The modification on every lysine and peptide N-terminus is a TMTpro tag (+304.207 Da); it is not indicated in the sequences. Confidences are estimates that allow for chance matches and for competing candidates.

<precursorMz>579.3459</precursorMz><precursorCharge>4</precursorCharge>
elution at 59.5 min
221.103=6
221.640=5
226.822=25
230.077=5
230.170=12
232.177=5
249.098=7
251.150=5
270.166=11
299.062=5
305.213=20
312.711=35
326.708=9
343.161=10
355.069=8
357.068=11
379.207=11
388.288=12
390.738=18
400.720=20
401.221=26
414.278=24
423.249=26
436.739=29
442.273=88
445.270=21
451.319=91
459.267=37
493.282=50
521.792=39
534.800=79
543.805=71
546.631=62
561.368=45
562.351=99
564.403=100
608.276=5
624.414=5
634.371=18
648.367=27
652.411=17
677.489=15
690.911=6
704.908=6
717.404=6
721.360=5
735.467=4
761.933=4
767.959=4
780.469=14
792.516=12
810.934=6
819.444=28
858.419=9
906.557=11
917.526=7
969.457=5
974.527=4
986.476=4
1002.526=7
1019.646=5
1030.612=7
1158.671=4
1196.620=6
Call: HPLQHIQHLNDILK (confidence 0.99)
Modified residues: only the fixed ones
Formula: C93[13C]14H174N26[15N]4O26
Precursor error: -0.9 ppm
Bonds covered: 13 of 13
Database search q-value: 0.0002
Source protein: HD-GYP domain-containing protein (Bd1817, Q6MM30)
Location: 293-306
Observed mass: 2313.354 Da
Order not fixed by the main ion series: none
Ions assigned:
564.403: y2
451.319: y1
442.273: b1
546.631: b11^3
459.267: b5^2
819.444: b11^2
648.367: b8^2
414.278: a1
445.270: y5-17^2
305.213: tag ion
390.738: b4^2
634.371: y8-17^2
652.411: b3
677.489: y3
780.469: b4
792.516: y4
906.557: y5
270.166: b2^2
379.207: int(LQH)
343.161: int(LND)
326.708: b3^2
1030.612: b6
917.526: b5
717.404: int(PLQHIQ)
810.934: b11-17^2
704.908: b9^2
690.911: y9-17^2
1019.646: y6
251.150: int(HI)
624.414: a3
230.077: int(ND)
221.640: b1^2
761.933: b10^2
767.959: y10^2
1158.671: b7

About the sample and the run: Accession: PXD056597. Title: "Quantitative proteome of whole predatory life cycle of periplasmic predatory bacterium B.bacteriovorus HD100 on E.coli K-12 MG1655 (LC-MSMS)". The analysed material came from Bdellovibrio bacteriovorus HD100. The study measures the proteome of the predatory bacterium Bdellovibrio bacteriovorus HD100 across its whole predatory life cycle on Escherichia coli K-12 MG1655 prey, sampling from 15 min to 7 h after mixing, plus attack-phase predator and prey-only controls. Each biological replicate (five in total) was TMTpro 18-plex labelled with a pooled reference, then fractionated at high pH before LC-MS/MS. Sample conditions: strain: HD100 and K-12 MG1655; material: cell pellet; genotype: wild type; medium: Ca/HEPES buffer. Digest: trypsin. Mass spectrometer used: Orbitrap Fusion Lumos.